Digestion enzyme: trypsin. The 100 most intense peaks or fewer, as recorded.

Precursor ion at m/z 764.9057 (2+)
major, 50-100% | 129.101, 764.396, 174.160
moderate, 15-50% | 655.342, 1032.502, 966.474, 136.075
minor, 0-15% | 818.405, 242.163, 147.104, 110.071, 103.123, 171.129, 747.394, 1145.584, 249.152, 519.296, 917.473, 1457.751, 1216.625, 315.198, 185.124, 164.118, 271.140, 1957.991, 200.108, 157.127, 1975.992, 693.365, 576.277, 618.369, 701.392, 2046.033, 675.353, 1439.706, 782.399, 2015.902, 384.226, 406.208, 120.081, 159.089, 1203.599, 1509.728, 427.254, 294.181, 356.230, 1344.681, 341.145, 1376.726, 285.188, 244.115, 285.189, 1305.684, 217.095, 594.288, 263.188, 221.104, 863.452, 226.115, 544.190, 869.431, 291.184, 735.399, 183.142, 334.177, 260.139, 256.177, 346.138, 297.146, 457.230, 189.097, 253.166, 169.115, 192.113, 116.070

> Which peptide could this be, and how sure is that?
IAGAALDVYPNEPAK (high, 99%)

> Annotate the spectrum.
129.101 [y1-H2O]; 136.075 [immonium Y]; 356.230 [a5]; 384.226 [b5]; 655.342 [y6]; 818.405 [y7]; 917.473 [y8]; 1032.502 [y9]; 1145.584 [y10]; 1216.625 [y11]; 1344.681 [y13]

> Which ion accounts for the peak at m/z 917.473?
m/z 917.473 = y8; the last 8 residues (VYPNEPAK), charge 1+.

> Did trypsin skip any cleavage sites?
No site was missed.